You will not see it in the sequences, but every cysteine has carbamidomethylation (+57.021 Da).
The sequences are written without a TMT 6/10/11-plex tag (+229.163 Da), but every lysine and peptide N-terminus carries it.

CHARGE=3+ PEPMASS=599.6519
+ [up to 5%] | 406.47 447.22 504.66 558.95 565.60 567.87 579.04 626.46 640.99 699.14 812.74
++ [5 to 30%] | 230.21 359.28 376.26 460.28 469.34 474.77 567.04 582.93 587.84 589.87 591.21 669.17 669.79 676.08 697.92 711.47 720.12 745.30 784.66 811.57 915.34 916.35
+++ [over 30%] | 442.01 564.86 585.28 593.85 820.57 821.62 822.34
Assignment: unidentified

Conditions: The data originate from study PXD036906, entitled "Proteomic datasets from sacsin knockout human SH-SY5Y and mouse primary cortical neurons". Species sampled: Mus musculus. The sample was digested using trypsin. Dissociation method: CID. Fragments were measured at unit resolution, so match them within 0.5 m/z.